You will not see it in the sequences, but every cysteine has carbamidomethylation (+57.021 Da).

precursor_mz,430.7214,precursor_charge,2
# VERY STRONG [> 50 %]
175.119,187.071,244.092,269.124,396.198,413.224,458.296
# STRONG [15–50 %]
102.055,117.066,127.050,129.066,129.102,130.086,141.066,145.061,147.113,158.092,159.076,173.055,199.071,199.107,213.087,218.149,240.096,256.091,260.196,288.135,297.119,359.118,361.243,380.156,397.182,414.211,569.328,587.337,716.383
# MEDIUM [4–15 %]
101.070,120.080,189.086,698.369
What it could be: {"GSEEPTLK": "99%"}
Modified residues: none; Formula: C36H61N9O15; Error: -0.5 ppm; Share of listed intensity explained: 36%; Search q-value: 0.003; Measured neutral mass: 859.428 Da; Order not shown by the fragments: G1-S2
Explained peaks: 147.11 -> y1 | 260.20 -> y2 | 361.24 -> y3 | 458.30 -> y4 | 587.34 -> y5 | 716.38 -> y6 | 145.06 -> b2 | 129.10 -> y1-H2O | 130.09 -> y1-NH3 | 569.33 -> y5-H2O | 698.37 -> y6-H2O | 127.05 -> b2-H2O | 256.09 -> b3-H2O | 117.07 -> a2 | 102.06 -> E immonium

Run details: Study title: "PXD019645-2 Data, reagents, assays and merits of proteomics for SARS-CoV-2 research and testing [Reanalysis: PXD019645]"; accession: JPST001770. Proteolysis: trypsin. Instrument for these spectra: Orbitrap Fusion Lumos.